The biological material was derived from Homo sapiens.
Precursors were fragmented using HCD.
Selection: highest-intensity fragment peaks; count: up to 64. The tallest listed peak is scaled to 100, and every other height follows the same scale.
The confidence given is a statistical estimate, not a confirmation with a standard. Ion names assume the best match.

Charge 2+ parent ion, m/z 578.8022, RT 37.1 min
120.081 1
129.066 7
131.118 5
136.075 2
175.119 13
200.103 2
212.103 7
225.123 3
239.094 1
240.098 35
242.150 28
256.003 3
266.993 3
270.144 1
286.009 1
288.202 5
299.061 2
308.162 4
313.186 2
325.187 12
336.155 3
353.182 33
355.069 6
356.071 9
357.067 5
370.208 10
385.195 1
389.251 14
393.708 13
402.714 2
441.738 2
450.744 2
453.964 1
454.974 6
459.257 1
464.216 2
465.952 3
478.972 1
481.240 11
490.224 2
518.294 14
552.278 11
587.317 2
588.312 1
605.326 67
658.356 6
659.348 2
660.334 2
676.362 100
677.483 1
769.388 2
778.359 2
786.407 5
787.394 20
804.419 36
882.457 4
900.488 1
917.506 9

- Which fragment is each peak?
  y1 175.12, y2 288.20, y3 389.25, y4 518.29, y5 605.33, y6 676.36, y7 804.42, y7^2 402.71, y8 917.51, y8^2 459.26, b2 240.10, b3 353.18, b4 481.24, b5 552.28, y5-H2O 587.32, y6-H2O 658.36, y7-H2O 786.41, y7-NH3 787.39, y7-H2O^2 393.71, y8-NH3^2 450.74, b3-NH3 336.16, b4-NH3 464.22, a2 212.10, a3 325.19, int. QA 200.10, int. QL 242.15, int. LQA 313.19, int. QLQ 370.21

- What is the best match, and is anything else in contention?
  (-17.03)-QQLQASETLR - 99%

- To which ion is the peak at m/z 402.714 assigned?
  The annotation at m/z 402.714 is y7^2, which stands for the last 7 residues (QASETLR), charge 2+.

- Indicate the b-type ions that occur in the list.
  b2, b3, b4 and b5.

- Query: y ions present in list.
  y1, y2, y3, y4, y5, y6, y7 and y8.

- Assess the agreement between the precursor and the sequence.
  A theoretical m/z of 578.8015 puts the error at +1.2 ppm.